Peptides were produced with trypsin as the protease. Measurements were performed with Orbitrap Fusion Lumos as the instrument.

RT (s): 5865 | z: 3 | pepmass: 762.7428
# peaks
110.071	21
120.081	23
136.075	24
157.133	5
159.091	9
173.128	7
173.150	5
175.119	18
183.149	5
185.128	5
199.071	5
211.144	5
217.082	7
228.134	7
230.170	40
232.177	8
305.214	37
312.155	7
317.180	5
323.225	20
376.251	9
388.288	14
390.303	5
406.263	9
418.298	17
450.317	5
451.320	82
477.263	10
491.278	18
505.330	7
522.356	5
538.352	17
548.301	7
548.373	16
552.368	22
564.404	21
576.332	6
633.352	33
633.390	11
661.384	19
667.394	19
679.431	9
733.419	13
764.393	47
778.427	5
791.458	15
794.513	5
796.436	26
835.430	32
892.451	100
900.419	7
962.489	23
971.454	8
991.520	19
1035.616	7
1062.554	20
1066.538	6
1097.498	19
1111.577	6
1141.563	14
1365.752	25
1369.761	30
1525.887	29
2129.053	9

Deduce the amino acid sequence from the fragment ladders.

Precursor: m/z 762.7428; charge: 3+; neutral mass: 2285.207 Da.

y ions, from the C-terminus, starting at water plus a proton (19.018):
y1 451.320: +432.302 = K(+304.21)
y2 552.368: +101.048 = T
y3 667.394: +115.026 = D
y4 796.436: +129.042 = E
y(n) 1111.577: +315.141 = a gap that may be E + W (this step gives no order)
Delta mass, final y ion to intact peptide (MH+): 1174.64 = a gap, not read here

Reading from the N-terminal end, the b series starts at a proton (1.007):
b2 477.263: +476.256 = a gap that may be D + G, after taking off the terminal +304.21 (this step gives no order)
b3 576.332: +99.069 = V
b4 633.352: +57.020 = G
b5 764.393: +131.041 = M
b6 835.430: +71.037 = A
b7 892.451: +57.021 = G
b8 991.520: +99.069 = V
b9 1062.554: +71.034 = A

From b 1062.554, y 1111.577 and the neutral mass: 113.09 = L/I

These steps get as far as [476.256 Da]VGMAGVAL[315.141 Da]EDTK[TMTpro], leaving the gaps open. L = Leu or Ile.

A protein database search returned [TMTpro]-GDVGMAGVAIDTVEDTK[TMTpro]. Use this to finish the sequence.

- [TMTpro]-GD: calculated 476.256, observed 476.256
- DTV: calculated 315.143, observed 315.141
Its calculated mass is 2285.207 Da, and the precursor gives 2285.207.

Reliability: 99%
Fragment assignments: y1 at 451.32; y2 at 552.37; y3 at 667.39; y4 at 796.44; y7 at 1111.58; b2 at 477.26; b3 at 576.33; b4 at 633.35; b5 at 764.39; b6 at 835.43; b7 at 892.45; b8 at 991.52; b9 at 1062.55; y4-H2O at 778.43; int(AGV) at 228.13; intact tag at 305.21